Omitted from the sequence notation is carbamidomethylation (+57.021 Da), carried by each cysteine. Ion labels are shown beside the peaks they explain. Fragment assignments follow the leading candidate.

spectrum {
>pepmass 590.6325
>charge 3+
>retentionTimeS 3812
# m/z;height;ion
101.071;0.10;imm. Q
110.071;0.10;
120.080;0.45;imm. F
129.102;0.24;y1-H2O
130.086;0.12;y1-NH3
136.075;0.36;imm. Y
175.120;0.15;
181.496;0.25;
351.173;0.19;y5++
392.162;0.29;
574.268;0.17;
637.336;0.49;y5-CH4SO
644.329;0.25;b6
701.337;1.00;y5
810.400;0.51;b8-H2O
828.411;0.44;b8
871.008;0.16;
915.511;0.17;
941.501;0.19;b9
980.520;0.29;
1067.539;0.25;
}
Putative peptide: KLADDTPSLQPFM[+15.9949]YK (prob. 90%)
Mods: oxidation on M13; Monoisotopic mass: 1768.8706 Da; Share of listed intensity explained: 70%; Bond coverage: 4 of 14; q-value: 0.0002; Precursor neutral mass: 1768.876 Da; Order not fixed by the main ion series: K1-T6, P7-S8, P11-K15

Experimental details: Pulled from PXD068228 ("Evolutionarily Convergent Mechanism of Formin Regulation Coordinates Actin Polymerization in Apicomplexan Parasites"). organism=Toxoplasma gondii ME49. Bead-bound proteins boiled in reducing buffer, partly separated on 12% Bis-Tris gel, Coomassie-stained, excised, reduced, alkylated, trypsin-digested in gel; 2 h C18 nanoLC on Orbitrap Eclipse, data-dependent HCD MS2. Peptides were produced with trypsin as the protease. Instrument = Orbitrap Eclipse.